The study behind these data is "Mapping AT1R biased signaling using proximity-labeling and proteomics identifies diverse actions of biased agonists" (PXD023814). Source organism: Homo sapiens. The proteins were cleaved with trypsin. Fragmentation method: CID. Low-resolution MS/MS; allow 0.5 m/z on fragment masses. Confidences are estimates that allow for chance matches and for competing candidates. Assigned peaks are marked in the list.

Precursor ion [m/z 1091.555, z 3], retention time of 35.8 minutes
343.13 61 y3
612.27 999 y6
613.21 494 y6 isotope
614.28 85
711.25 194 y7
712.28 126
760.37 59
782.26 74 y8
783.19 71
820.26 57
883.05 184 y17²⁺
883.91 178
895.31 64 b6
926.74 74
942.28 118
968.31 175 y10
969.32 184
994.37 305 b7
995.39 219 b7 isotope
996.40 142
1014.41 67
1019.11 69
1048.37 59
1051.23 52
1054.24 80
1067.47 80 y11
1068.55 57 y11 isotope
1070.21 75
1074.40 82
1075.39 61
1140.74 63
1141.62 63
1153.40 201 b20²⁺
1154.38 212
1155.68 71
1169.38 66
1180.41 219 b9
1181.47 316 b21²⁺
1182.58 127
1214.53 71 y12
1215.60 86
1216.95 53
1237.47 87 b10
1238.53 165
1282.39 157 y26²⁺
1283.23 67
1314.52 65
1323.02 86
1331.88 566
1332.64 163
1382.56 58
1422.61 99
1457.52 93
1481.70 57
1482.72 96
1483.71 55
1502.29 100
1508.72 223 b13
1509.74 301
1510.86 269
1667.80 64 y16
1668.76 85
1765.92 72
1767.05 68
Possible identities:
- [TMT6plex]-MSVYNAVGEGPSSPPQEVFVGEAVPTAAPR, probability 0.99
Monoisotopic mass: 3271.6386 Da; Backbone bonds with an ion: 15 of 29; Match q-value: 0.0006; Species: Homo sapiens; Observed mass: 3271.643 Da